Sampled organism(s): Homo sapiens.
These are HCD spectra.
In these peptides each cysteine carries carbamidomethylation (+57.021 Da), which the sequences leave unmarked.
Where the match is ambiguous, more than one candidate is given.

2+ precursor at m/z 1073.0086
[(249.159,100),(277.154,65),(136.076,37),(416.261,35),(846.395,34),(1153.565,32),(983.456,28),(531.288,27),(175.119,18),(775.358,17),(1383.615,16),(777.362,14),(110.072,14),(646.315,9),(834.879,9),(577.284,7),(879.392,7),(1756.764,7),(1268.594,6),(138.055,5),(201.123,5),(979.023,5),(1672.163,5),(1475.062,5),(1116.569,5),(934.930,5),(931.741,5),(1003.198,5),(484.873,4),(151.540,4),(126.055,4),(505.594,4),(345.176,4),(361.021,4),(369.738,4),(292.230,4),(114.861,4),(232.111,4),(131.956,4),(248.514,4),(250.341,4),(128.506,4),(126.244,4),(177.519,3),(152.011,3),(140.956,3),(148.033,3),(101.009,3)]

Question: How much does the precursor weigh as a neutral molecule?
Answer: Subtract 1.00728 from the m/z and multiply the result by 2: 2144.003 Da.

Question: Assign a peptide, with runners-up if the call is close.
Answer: YIISN(+0.98)GIDDGLHAEDDQLR
Est. probability: 0.99

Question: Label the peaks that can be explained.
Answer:
110.072: immonium H
136.076: immonium Y
175.119: y1
201.123: IS internal
249.159: a2
277.154: b2
416.261: y3
531.288: y4
577.284: y10++
646.315: y5
775.358: y6
777.362: y14++
834.879: y15++
846.395: y7
934.930: y17++
983.456: y8
1153.565: y10
1268.594: y11
1383.615: y12